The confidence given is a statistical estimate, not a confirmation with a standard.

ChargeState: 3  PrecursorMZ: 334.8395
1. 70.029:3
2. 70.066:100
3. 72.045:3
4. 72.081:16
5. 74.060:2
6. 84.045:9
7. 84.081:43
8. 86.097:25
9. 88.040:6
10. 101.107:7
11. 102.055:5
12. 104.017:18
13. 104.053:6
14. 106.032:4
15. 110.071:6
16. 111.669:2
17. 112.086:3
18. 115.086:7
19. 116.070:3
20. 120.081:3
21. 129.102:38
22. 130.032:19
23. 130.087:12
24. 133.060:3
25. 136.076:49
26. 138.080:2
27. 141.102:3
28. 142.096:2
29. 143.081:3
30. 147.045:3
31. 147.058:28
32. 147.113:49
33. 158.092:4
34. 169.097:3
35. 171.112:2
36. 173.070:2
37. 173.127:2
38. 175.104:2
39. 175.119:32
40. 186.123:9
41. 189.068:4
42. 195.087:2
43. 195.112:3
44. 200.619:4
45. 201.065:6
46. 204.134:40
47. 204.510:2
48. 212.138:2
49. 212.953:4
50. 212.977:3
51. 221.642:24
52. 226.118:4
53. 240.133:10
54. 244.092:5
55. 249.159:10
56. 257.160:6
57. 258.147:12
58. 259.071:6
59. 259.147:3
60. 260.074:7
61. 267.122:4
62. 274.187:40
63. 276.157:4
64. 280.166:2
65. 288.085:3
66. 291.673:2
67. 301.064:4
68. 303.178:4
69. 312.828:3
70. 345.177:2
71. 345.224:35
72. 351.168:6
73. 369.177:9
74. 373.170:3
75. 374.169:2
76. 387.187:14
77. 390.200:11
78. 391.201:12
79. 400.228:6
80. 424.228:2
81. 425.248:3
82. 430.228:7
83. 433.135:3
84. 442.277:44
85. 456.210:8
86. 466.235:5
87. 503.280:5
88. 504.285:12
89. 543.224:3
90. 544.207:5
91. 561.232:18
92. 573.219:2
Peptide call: KEEC(+71.04)PAVR
Probability correct: 99%
Alternative assignments: -
PTMs: propionamide on C4
Precursor mass error: +0.3 ppm
Matched intensity: 45%
Protein: Protein disulfide-isomerase (P4HB, P05307)
Location: 311-318
Observed mass: 1001.497 Da
Order not shown by the fragments: K1-E2
Fragment matches: y1 at 175.119, y2 at 274.187, y3 at 345.224, y4 at 442.277, y4^2 at 221.642, b2 at 258.147, b3 at 387.187, b4 at 561.232, y1-NH3 at 158.092, y2-NH3 at 257.160, y4-NH3 at 425.248, b2-H2O at 240.133, b3-H2O at 369.177, b4-H2O at 543.224, b4-NH3 at 544.207, a1 at 101.107, int(EEC(+71.04)) at 433.135, immonium P at 70.066, immonium V at 72.081, immonium E-H2O at 84.045, immonium K-NH3 at 84.081, immonium E at 102.055, immonium R-NH3 at 112.086

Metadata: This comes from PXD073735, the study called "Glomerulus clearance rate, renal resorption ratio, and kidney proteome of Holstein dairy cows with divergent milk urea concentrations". This sample is of Bos taurus origin. Sample details: strain: German Holstein; material: kidney cortex and medulla; medium: total mixed ration, 15% crude protein. The protease here was trypsin. Measurements were performed with Q Exactive HF as the instrument.